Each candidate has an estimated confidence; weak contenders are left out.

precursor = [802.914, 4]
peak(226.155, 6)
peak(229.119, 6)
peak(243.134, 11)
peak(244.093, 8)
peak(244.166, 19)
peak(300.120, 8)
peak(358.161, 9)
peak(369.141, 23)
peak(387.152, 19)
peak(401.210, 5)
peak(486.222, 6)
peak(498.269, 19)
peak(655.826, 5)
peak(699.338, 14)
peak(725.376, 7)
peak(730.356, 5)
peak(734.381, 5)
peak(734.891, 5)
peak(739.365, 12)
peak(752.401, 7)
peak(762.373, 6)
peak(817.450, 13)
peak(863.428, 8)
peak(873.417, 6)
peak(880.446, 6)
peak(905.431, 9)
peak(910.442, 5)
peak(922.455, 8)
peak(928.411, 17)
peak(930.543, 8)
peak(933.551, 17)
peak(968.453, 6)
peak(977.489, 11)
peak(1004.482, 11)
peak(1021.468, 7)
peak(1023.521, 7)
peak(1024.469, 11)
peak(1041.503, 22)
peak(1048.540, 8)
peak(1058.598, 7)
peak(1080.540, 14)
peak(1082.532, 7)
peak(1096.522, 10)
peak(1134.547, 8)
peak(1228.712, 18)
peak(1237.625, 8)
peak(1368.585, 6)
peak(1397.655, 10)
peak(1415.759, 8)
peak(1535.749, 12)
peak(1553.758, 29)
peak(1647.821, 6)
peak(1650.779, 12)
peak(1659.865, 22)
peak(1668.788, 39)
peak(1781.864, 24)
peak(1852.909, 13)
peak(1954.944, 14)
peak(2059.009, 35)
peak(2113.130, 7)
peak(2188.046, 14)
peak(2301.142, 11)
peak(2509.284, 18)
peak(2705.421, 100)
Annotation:
y2 +PK 244.17
y7 817.45
y8 +L 930.54
y9 +Q 1058.60
y11 +GI 1228.71
y20 2113.13
y23 +HMQ 2509.28
y25 +PV 2705.42
b9 968.45
b10 +Q 1096.52
b18 1852.91
y2-H2O 226.16
y20-NH3++ 1048.54
b3-H2O 300.12
b4-H2O 387.15
b5-H2O 486.22
Peptide call: (+42.01)-TSSSVPVHMQHAAGVSPHQGIQLFLQGQPK
Confidence in the match: 90%
PTMs: acetylation on the N-terminus | Elemental formula: C141H222N42O42S | Calculated mass: 3207.6248 Da | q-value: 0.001 | Residues the ladder does not order: T1-V5, P6-V7, H8-M9, H11-H18, G20-I21, F24-Q28, P29-K30

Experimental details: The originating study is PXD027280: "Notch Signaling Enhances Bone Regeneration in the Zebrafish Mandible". Species sampled: Danio rerio. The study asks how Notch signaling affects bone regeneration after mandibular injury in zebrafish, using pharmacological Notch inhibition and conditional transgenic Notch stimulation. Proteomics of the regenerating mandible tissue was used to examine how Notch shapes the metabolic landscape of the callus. The peptides result from digestion with trypsin. The instrument was Q Exactive HF. The software merged each recognised isotope cluster into one peak at charge 1.